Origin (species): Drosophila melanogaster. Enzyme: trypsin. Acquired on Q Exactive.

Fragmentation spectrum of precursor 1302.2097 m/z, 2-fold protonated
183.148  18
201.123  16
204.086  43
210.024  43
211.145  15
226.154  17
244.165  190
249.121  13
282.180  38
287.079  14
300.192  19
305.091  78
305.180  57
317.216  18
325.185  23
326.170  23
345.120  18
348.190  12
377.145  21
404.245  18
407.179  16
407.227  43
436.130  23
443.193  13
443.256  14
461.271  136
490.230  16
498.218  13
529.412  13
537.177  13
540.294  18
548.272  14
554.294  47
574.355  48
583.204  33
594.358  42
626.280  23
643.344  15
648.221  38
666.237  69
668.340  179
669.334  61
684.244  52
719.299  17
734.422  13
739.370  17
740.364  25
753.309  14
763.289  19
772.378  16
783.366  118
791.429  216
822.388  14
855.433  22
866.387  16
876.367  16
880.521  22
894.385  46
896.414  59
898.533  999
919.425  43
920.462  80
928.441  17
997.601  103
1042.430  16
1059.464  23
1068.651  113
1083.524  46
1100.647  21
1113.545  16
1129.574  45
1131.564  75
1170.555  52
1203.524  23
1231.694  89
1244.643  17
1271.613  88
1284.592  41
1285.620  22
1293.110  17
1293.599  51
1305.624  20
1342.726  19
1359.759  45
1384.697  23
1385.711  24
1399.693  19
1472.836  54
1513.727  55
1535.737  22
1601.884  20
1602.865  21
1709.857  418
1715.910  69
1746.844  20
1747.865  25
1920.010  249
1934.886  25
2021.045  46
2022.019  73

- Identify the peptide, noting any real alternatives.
  1) IVSLFAEQNELQYAVPGGLIGVGTK (0.99)

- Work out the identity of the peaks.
  898.533	y10
461.271	y5
1068.651	y12
997.601	y11
1231.694	y13
1131.564	b10
1715.910	y17
305.180	y3
1472.836	y15
574.355	y6
1359.759	y14
282.180	b3-H2O
325.185	int(AVPG)
880.521	y10-H2O
1601.884	y16
300.192	b3
1342.726	y14-NH3
404.245	y4
1244.643	b11
1113.545	b10-H2O
443.256	y5-H2O
348.190	int(SLF)
Further peaks fit a co-eluting peptide: SGC[+57.0215]MFTPIPVELTSYEPETFGLK, 2+, precursor 1302.12. Ions: b3 305.091, y3 317.216, b4 436.130, b6 684.244, y7 791.429, b8 894.385, y11 1271.613, y12 1384.697, y15 1709.857, y18 2021.045